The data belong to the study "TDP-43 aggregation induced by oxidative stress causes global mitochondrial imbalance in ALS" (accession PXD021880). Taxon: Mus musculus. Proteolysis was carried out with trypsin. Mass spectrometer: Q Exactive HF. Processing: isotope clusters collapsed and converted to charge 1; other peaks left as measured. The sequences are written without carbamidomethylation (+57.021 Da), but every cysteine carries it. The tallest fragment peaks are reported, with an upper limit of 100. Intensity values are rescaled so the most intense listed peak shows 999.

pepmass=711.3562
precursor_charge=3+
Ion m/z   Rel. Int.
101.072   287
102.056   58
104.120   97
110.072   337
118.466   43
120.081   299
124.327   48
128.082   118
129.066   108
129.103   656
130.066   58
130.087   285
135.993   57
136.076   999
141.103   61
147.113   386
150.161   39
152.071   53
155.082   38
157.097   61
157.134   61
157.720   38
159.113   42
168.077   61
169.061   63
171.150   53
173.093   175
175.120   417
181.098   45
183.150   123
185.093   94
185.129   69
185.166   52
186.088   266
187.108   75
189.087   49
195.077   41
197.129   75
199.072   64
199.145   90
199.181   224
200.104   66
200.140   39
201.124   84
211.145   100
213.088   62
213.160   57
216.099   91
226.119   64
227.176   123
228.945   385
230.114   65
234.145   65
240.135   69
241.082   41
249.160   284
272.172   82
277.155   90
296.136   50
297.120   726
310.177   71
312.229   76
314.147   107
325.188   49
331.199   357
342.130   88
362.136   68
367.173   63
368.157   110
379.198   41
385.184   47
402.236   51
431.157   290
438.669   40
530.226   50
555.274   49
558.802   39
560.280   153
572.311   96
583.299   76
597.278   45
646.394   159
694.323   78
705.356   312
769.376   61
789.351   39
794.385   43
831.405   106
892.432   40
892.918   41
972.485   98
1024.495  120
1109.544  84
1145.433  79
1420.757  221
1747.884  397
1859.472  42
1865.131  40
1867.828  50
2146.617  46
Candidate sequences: {"QGQAPLNNSLHGPCLE[Methyl]APSK": "highly likely"}
Modified residues: methylation on E16
Calculated monoisotopic mass: 2131.0480 Da
Precursor mass error: -0.6 ppm
Intensity explained: 40%
Backbone bonds with an ion: 11 of 19
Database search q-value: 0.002
Protein's organism: Mus musculus
Measured neutral mass: 2131.047 Da
Order not shown by the fragments: Q1-G2, P5-L6, N7-L10, G12-L15
Peak identities: 101.072 (a1), 110.072 (imm. H), 129.103 (y1-18), 130.087 (y1-17), 147.113 (y1), 157.097 (y3-18^2), 168.077 (b2-18), 169.061 (b2-17), 186.088 (b2), 234.145 (y2), 296.136 (b3-18), 297.120 (b3-17), 314.147 (b3), 325.188 (internal PLN), 331.199 (y3), 367.173 (b4-18), 368.157 (b4-17), 385.184 (b4), 402.236 (y4), 555.274 (y10^2), 705.356 (precursor-18^3), 769.376 (y14^2), 794.385 (b15^2), 892.432 (b9-18), 892.918 (b17-17^2), 972.485 (y9), 1109.544 (y10), 1747.884 (y16)